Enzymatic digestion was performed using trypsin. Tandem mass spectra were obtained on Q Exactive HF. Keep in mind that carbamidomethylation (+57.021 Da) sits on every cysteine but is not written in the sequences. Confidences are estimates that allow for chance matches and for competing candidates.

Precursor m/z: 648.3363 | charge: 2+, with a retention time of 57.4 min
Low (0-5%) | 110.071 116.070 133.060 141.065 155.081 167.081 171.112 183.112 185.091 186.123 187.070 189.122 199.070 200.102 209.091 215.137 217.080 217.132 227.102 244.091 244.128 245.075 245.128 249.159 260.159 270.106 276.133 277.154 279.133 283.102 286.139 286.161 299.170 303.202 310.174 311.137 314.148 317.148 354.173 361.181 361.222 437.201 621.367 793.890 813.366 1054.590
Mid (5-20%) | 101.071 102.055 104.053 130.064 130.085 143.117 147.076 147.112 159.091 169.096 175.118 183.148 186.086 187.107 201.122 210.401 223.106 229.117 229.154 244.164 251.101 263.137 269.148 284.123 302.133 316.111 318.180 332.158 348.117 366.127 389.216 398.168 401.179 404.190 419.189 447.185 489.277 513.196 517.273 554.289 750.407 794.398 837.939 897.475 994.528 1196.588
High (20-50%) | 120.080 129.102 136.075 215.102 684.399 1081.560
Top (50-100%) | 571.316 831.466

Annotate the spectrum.
102.06 is imm. E | 120.08 is imm. F | 136.08 is imm. Y | 143.12 is int. LG-CO | 171.11 is int. LG | 175.12 is y1 | 187.07 is int. GE | 187.11 is a2 | 215.10 is b2 | 223.11 is int. SY-CO | 251.10 is int. SY | 277.15 is y5-H2O++ | 284.12 is b3-H2O | 286.16 is y5++ | 302.13 is b3 | 311.14 is int. YF | 348.12 is int. DSY-H2O | 361.18 is y3 | 366.13 is int. DSY | 398.17 is int. SYF | 447.19 is b4-H2O | 513.20 is int. DSYF | 554.29 is y5-NH3 | 571.32 is y5 | 684.40 is y6 | 831.47 is y7 | 994.53 is y8 | 1081.56 is y9 | 1196.59 is y10

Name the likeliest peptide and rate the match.
  VDSYFLPLGER (prob. 0.99)

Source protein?
3-hydroxyisobutyryl-CoA hydrolase, mitochondrial (LOC116292511, A0A6P8HL99, Actinia tenebrosa), residues 374 to 384.

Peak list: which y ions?
y1, y3, y5, y6, y7, y8, y9 and y10.